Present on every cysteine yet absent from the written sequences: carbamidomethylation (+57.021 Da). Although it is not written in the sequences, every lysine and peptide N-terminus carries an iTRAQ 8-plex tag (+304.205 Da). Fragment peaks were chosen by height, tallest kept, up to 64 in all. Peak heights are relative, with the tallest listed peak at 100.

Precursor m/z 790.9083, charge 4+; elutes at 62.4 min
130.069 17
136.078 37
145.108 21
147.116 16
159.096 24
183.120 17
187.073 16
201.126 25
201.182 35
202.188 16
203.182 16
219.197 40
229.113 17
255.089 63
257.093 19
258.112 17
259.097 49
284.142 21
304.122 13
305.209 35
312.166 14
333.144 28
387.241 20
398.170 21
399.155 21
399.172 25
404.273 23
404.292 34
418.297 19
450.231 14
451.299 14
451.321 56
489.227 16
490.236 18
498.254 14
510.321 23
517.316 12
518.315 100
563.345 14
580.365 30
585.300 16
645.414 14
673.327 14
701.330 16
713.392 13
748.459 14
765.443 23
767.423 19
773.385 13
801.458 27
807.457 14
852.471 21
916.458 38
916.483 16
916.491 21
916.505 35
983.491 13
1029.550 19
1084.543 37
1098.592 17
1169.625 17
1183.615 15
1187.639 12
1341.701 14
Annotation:
451.321  y1 +K
580.365  y2 +E
765.443  y4 +NA
852.471  y5 +S
1084.543  y7 +TM
1183.615  y8 +V
1341.701  y10 +SA
404.273  b1 +V
518.315  b2 +N
801.458  b4 +PW
916.483  b5 +D
1029.550  b6 +I
1187.639  b8 +SA
563.345  y2-NH3
1098.592  b7-H2O
1169.625  b8-H2O
136.078  imm. Y
ID: VNPWDISAVADALYSAVTMSNAEK 99%
Mods: only the fixed ones; Molecular formula: C126[13C]14H222N34[15N]2O44S; Theoretical neutral mass: 3159.6372 Da; Explained intensity: 32%; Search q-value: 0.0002; Neutral mass: 3159.604 Da; Order taken from the database: P3-W4, S7-A8, V9-Y14, S15-A16, T18-M19, N21-A22

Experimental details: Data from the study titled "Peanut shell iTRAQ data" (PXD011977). Biological source: Arachis hypogaea. Sample conditions: run type: fraction series; material: shell; extract: high-pH reversed-phase peptide fraction; itraq channels: mixed treatment conditions. For digestion, trypsin was used. Spectrometer: TripleTOF 5600.